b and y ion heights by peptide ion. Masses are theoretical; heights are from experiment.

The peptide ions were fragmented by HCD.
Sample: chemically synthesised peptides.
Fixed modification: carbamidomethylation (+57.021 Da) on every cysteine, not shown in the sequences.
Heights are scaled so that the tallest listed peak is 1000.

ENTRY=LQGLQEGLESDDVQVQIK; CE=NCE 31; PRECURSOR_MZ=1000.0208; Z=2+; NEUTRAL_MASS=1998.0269
mz,Relative,annotation
147.113,66,y1
242.150,548,b2
260.197,135,y2
299.171,1000,b3
388.255,267,y3
412.255,101,b4
487.324,309,y4
540.314,65,b5
615.382,280,y5
669.357,67,b6
714.451,219,y6
726.378,41,b7
829.478,144,y7
839.462,36,b8
944.505,147,y8
968.505,37,b9
1031.537,500,y9
1160.579,507,y10
1273.663,188,y11
1285.591,63,b12
1330.685,700,y12
1459.728,419,y13
1587.786,132,y14
1700.870,41,y15
1757.892,150,y16

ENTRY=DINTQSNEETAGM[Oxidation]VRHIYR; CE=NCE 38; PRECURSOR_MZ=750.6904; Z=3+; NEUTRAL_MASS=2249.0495
mz,Relative,annotation
175.119,1000,y1
229.118,335,b2
338.182,121,y2
343.161,118,b3
422.251,68,y6++
444.209,107,b4
451.266,90,y3
559.798,76,y9++
588.325,257,y4
610.322,103,y10++
674.843,100,y11++
739.364,46,y12++
796.386,92,y13++
839.902,179,y14++
954.455,83,y16++

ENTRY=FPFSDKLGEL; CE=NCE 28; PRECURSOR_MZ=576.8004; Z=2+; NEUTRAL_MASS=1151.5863
mz,Relative,annotation
132.102,41,y1
245.128,206,b2
318.166,13,y3
392.197,34,b3
431.250,11,y4
446.732,25,b8++
454.740,27,y8++
479.229,15,b4
503.266,1000,y9++
511.253,46,b9++
559.345,25,y5
594.256,12,b5
674.372,56,y6
722.351,13,b6
761.404,276,y7
835.435,20,b7
892.456,21,b8
908.472,395,y8
1005.525,93,y9
1021.499,29,b9

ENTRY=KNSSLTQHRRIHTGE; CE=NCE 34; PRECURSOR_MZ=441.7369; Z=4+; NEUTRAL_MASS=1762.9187
mz,Relative,annotation
148.060,1000,y1
205.082,186,y2
306.130,78,y3
486.939,205,b12+++
503.270,157,y8++
507.934,114,y13+++
539.629,86,b14+++
567.300,94,y9++
617.824,361,y10++
674.366,151,y11++
717.882,309,y12++

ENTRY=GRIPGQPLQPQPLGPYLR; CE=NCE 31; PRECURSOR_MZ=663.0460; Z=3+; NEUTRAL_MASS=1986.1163
mz,Relative,annotation
175.119,83,y1
214.130,18,b2
288.203,11,y2
305.177,80,b6++
327.214,55,b3
353.703,224,b7++
408.242,132,y7++
410.245,129,b8++
472.272,13,y8++
474.275,185,b9++
481.288,26,b5
520.798,103,y9++
522.801,11,b10++
548.319,59,y4
586.830,27,b11++
605.341,184,y5
609.347,516,b6
641.369,27,y11++
706.399,26,b7
718.425,70,y6
815.477,1000,y7
819.484,184,b8
943.536,38,y8
947.542,467,b9
1040.589,729,y9
1168.647,36,y10
1172.653,30,b11

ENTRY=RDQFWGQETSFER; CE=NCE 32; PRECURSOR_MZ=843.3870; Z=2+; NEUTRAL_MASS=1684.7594
mz,Relative,annotation
175.119,1000,y1
272.135,571,b2
639.310,355,y5
918.422,337,b7
953.432,424,y8
1047.464,405,b8
1139.512,226,y9
1148.512,296,b9
1511.655,497,b12
1529.666,331,y12

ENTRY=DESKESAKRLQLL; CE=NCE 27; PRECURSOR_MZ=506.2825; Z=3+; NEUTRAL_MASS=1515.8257
mz,Relative,annotation
132.102,247,y1
245.077,308,b2
245.186,105,y2
332.109,29,b3
385.766,24,y6++
421.285,16,y7++
460.204,21,b4
464.801,85,y8++
516.259,50,b9++
529.322,96,y9++
572.801,43,b10++
589.246,37,b5
593.369,97,y10++
636.885,1000,y11++
642.430,32,y5
693.373,520,b12++
701.407,56,y12++
770.525,23,y6